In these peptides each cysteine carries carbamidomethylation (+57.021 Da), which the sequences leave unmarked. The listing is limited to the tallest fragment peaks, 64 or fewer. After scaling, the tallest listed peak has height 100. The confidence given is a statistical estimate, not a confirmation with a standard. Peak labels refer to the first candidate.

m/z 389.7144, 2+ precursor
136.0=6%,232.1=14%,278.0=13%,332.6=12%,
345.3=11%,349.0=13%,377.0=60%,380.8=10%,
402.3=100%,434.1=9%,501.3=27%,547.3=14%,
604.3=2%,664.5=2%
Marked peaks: 402.3 y4, 377.0 b4, 501.3 y5, 232.1 y2, 547.3 b6, 278.0 b3, 332.6 y6 2+, 345.3 y3, 380.8 parent-H2O 2+, 434.1 b5, 136.0 immonium Y, 604.3 b7
Leading candidate: GGYVGLGR
Reliability: 99%
Competing matches: nothing close
Modified residues: none
Chemical formula: C34H55N11O10
Monoisotopic mass: 777.4133 Da
Precursor mass error: +1.2 ppm
Intensity explained: 95%
Backbone bonds with an ion: 6 of 7
Protein match: Major ampullate spidroin 3B variant 3 (MaSp3B3, A0A8X6WIM3)
Protein positions: 864-871
Taxon: Trichonephila clavipes
Order taken from the database: none

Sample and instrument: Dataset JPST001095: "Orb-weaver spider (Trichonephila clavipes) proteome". Species: Trichonephila clavipes. Recorded for this sample: material: dragline silk. The peptides result from digestion with trypsin. MS used: LTQ Orbitrap. Fragment m/z values are accurate only to about 0.5.